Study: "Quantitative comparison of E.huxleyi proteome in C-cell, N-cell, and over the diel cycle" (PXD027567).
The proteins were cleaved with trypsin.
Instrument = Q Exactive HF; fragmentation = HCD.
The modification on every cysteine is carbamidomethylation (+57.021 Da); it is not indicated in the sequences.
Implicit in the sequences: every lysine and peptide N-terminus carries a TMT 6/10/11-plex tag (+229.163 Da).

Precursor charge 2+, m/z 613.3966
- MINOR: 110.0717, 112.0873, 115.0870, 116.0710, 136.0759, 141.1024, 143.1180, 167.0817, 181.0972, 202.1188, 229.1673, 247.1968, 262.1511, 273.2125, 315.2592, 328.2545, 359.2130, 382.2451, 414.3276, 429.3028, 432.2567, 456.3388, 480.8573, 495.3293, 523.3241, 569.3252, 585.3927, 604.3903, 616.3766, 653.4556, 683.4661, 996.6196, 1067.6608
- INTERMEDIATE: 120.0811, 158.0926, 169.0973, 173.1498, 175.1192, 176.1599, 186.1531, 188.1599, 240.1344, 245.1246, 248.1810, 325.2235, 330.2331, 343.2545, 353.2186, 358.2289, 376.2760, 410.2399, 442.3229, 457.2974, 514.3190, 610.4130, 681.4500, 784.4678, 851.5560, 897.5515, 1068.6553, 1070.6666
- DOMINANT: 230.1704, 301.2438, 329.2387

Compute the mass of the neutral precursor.
1224.779 Da, obtained as 2 × (m/z − 1.00728).

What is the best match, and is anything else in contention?
VLPAAIGISR (secure, 99%)

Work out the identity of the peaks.
ion	m/z
imm(R-NH3)	112.0873
y1-NH3	158.0926
y1	175.1192
tag ion	230.1704
PAA internal	240.1344
y2-NH3	245.1246
y2	262.1511
a1	301.2438
b1	329.2387
LPAA internal	353.2186
PAAIG internal	410.2399
a2	414.3276
y4	432.2567
b2	442.3229
PAAIGI internal	523.3241
parent-H2O++	604.3903
b4	610.4130
y6	616.3766
a5	653.4556
b5	681.4500
y8	784.4678
b7	851.5560
y9	897.5515

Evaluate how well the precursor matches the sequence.
Taking 613.3951 as the calculated m/z, the error equals +2.4 ppm.